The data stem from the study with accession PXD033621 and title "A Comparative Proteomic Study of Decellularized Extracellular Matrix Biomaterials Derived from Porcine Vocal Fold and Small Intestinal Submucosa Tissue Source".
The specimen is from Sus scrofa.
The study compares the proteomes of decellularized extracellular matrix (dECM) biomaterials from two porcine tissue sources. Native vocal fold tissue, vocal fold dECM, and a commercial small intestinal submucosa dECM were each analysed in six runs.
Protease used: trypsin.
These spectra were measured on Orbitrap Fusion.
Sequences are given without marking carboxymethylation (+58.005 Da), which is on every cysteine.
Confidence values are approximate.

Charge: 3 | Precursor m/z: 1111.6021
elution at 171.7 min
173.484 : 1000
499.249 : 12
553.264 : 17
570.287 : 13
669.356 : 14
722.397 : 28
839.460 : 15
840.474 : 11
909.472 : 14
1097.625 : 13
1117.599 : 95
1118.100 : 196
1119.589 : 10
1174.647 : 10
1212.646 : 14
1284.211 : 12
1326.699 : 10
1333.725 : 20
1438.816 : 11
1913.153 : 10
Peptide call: DVVNAAVVAFLPPEELMVLLDYVLPELAHR
Match confidence: good, 90%
Close rivals: none in contention
Molecular formula: C155H246N36O43S
Intensity explained: 28%
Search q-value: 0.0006
Protein match: BPI fold containing family B member 1 (BPIFB1, A0A4X1T1S8)
Location: 282-311
Precursor neutral mass: 3331.784 Da
Order taken from the database: D1-A5, V8-A9, F10-L11, P12-V18, Y22-L24, P25-R30
Peak assignments: 722.397 = y6; 1097.625 = y9; 1212.646 = y10; 1438.816 = y12; 1117.599 = y19 2+; 499.249 = b5; 570.287 = b6; 669.356 = b7; 839.460 = b9; 553.264 = b6-NH3; 1118.100 = y19 2+ iso1